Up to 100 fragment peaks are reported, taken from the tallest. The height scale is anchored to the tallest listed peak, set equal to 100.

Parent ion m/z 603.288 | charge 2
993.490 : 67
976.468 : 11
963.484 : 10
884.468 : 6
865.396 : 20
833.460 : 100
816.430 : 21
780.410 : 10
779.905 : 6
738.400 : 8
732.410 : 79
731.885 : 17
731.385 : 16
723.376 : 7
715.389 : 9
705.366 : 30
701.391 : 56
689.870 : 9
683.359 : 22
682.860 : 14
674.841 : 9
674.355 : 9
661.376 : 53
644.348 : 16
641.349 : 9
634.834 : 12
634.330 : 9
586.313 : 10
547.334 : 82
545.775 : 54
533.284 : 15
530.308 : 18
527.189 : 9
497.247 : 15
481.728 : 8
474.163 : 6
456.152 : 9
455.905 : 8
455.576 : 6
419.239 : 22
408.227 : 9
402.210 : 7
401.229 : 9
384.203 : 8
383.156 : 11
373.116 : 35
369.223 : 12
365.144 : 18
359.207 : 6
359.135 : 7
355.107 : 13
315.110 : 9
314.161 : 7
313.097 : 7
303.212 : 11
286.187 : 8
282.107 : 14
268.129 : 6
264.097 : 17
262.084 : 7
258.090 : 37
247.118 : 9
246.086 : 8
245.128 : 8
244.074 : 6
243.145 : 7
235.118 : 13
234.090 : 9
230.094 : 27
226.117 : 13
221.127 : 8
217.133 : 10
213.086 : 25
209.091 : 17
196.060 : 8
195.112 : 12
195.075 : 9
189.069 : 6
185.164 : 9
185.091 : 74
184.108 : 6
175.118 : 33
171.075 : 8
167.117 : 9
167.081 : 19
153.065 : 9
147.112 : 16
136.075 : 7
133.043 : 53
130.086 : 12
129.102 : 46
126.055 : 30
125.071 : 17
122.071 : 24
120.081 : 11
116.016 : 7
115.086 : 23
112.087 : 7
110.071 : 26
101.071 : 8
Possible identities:
1. DPC(cam)TANPFRK (prob. 0.99)
Chemical formula: C51H80N16O16S | Calculated mass: 1204.5659 Da | Share of listed intensity explained: 55% | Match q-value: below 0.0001 | Observed mass: 1204.561 Da | Residues the ladder does not order: P7-F8
Assignments:
  112.087 imm. R-NH3
  120.081 imm. F
  129.102 y1-H2O
  130.086 y1-NH3
  133.043 imm. C(cam)
  147.112 y1
  185.091 a2
  195.075 b2-H2O
  213.086 b2
  217.133 internal PF-CO
  230.094 internal PC(cam)-CO
  234.090 internal C(cam)T-CO
  244.074 internal C(cam)T-H2O
  245.128 internal PF
  258.090 internal PC(cam)
  262.084 internal C(cam)T
  286.187 y2-NH3
  303.212 y2
  355.107 b3-H2O
  359.135 internal PC(cam)T
  373.116 b3
  401.229 internal PFR
  408.227 y7-H2O++
  456.152 b4-H2O
  474.163 b4
  497.247 y8++
  527.189 b5-H2O
  530.308 y4-NH3
  545.775 y9++
  547.334 y4
  644.348 y5-NH3
  661.376 y5
  715.389 y6-NH3
  732.410 y6
  816.430 y7-NH3
  833.460 y7
  976.468 y8-NH3
  993.490 y8

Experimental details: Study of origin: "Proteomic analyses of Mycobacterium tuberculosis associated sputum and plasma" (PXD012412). Species listed for the study: Mycobacterium tuberculosis and Homo sapiens. Sample details: extract: FASP tryptic digest. Cleavage enzyme: trypsin. Instrument and fragmentation method: Q Exactive, HCD.